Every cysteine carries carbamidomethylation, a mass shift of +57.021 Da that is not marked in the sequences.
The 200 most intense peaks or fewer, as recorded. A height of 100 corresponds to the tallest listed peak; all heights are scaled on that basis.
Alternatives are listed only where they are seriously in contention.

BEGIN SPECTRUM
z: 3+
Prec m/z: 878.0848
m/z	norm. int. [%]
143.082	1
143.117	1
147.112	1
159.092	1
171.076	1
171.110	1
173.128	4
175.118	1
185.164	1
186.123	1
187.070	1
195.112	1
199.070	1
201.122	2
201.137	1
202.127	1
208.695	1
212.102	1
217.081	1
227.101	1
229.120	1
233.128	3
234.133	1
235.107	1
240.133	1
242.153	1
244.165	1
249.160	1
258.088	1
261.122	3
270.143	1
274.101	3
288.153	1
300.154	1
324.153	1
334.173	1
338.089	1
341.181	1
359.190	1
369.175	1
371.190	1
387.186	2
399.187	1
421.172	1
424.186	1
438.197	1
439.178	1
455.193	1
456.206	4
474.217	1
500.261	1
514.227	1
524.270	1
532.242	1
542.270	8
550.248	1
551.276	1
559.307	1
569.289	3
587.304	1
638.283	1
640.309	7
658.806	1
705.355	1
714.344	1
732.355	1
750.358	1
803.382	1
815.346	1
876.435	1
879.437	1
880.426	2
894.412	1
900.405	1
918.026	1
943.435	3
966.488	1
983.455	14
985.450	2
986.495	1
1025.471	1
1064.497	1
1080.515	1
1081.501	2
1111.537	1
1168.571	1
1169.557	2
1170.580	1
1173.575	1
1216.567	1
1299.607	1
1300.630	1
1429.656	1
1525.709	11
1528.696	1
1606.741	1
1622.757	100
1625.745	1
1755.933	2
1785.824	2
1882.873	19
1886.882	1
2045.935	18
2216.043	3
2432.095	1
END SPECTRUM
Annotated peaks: y1 +R at 175.118, y4 +FGY at 542.270, y9 at 983.455, y11 +GK at 1168.571, y12 +M at 1299.607, y14 +PE at 1525.709, y15 +P at 1622.757, y16 +Y at 1785.824, y17 +P at 1882.873, y18 +Y at 2045.935, y20 +GL at 2216.043, y22 +SE at 2432.095, y22²⁺ at 1216.567, b2 +SL at 201.122, b3 +S at 288.153, b5 +EG at 474.217, b6 +L at 587.304, b7 +Y at 750.358, b3-H2O at 270.143, b4-H2O at 399.187, b5-H2O at 456.206, b6-H2O at 569.289, b7-H2O at 732.355, a2 at 173.128, a6 at 559.307, int(GL-CO) at 143.117, int(GL) at 171.110, int(GK) at 186.123, int(EG) at 187.070, int(PP) at 195.112, int(SE-H2O) at 199.070, int(SE) at 217.081, int(PE) at 227.101, int(YP-CO) at 233.128, int(YP) at 261.122, int(SEG) at 274.101, int(EGL) at 300.154, int(PPE) at 324.153, int(GLY) at 334.173, int(LSEG) at 387.186, int(TGDF) at 421.172, int(YPY) at 424.186, int(PPEM) at 455.193, int(PPEMGK) at 640.309, b2 isotope at 202.127, int(YP-CO) isotope at 234.133
Assignment: SLSEGLYPYPPEMGKPATGDFGYR
Match confidence: 0.90
Modified residues: none; Formula: C120H174N28O37S; Theoretical neutral mass: 2631.2315 Da; Precursor mass error: +0.4 ppm; Matched intensity: 86%; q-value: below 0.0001; Protein's organism: Homo sapiens; Order not shown by the fragments: S1-L2, P11-E12, G14-K15, P16-D20, F21-Y23

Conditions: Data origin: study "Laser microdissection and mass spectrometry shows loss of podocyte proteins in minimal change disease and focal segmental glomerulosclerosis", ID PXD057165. Sample: Homo sapiens. The protein sample was treated with trypsin for digestion. MS instrument: Q Exactive.